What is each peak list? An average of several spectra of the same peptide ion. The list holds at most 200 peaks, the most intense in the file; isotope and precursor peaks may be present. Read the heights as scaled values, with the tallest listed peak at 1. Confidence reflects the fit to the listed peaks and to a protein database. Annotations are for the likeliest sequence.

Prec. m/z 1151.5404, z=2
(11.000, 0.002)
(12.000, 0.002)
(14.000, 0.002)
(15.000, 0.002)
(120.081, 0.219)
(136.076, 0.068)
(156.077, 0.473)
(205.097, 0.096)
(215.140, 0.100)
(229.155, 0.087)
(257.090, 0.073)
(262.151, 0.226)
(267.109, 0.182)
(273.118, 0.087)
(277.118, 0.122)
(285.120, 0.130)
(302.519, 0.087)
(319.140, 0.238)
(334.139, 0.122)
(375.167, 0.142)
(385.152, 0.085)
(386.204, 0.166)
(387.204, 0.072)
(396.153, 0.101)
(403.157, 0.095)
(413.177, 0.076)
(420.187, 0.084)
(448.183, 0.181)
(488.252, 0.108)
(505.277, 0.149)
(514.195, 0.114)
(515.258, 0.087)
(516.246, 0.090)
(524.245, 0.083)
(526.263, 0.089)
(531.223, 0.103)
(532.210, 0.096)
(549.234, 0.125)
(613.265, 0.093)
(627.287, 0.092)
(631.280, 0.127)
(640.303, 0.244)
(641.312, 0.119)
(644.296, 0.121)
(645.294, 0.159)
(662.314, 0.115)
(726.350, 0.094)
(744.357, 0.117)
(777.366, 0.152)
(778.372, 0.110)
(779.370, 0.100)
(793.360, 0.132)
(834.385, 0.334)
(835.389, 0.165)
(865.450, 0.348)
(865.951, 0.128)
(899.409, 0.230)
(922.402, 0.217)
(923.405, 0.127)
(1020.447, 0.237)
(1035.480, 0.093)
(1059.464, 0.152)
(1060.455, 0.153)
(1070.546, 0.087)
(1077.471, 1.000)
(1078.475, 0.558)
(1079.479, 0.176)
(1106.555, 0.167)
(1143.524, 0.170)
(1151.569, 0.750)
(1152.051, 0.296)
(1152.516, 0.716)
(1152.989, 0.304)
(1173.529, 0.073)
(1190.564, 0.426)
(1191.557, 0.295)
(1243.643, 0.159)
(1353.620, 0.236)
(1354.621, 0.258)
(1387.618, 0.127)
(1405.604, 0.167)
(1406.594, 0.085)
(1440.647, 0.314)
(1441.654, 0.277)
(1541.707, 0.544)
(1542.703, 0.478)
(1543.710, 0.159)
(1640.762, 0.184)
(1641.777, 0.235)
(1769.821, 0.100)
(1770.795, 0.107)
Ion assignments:
y1: 156.077
y2: 285.120
y3: 413.177
y4: 526.263
y5: 640.303
y6: 777.366
y7: 834.385
y9: 1020.447
y10: 1077.471
y11: 1190.564
y12: 1353.620
y13: 1440.647
y14: 1541.707
y15: 1640.762
y16: 1769.821
b2: 215.140
b4: 386.204
b6: 662.314
y2-H2O: 267.109
y3-NH3: 396.153
y10-H2O: 1059.464
y10-NH3: 1060.455
y11-NH3: 1173.529
y19-H2O²⁺: 1035.480
b5-H2O: 515.258
b5-NH3: 516.246
b6-H2O: 644.296
b6-NH3: 645.294
b7-NH3: 744.357
int(GF): 205.097
int(TNG): 273.118
int(FE): 277.118
int(NGF): 319.140
int(GFE): 334.139
int(TNGF): 420.187
int(NGFE): 448.183
F immonium: 120.081
Y immonium: 136.076
b4 iso1: 387.204
y5 iso1: 641.312
y6 iso1: 778.372
y6 iso2: 779.370
y7 iso1: 835.389
y10 iso1: 1078.475
y10 iso2: 1079.479
y11 iso1: 1191.557
y12 iso1: 1354.621
y13 iso1: 1441.654
y14 iso1: 1542.703
y14 iso2: 1543.710
y15 iso1: 1641.777
y16 iso1: 1770.795
Sequence: LTNGFEVTSYIGGEGHNLQEH
Estimated probability: 99%
Molecular formula: C100H148N28O35 | Calculated mass: 2301.0662 Da | Protein's organism: Escherichia coli | Residues the ladder does not order: L1-T2, N3-G4, G13-E14

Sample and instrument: Sample organism: Escherichia coli. These are HCD spectra.